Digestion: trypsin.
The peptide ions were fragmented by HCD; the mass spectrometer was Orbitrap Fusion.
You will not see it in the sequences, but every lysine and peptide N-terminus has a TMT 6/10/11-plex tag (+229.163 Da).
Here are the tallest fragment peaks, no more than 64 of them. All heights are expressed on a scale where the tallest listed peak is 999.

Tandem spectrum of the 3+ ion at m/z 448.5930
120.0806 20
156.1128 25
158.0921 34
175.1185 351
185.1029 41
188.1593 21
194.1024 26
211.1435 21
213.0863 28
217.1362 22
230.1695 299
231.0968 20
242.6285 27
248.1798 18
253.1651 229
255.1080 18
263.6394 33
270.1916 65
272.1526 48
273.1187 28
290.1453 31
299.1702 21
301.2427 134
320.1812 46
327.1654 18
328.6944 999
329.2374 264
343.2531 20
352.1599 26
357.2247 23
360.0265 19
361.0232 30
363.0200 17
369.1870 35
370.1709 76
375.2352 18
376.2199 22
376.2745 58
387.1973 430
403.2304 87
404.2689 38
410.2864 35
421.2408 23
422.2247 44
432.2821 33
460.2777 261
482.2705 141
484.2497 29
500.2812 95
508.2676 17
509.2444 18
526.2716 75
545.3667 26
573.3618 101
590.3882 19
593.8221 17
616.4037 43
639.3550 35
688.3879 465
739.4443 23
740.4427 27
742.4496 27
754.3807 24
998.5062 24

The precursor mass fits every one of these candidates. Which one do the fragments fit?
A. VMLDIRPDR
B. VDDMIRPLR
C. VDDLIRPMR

VMLDIRPDR (A).

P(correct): 99%
Annotation:
158.0921	y1-NH3
175.1185	y1
194.1024	y3++
213.0863	int(PD)
230.1695	intact tag
263.6394	y4-NH3++
270.1916	int(IR)
272.1526	y4++
273.1187	y2-NH3
290.1453	y2
301.2427	a1
320.1812	y5-NH3++
328.6944	y5++
329.2374	b1
369.1870	y3-H2O
370.1709	y3-NH3
387.1973	y3
432.2821	a2
460.2777	b2
482.2705	int(DIRP)
508.2676	y8++
526.2716	y4-NH3
545.3667	a3
573.3618	b3
639.3550	y5-NH3
688.3879	b4
754.3807	y6-NH3
998.5062	y8-NH3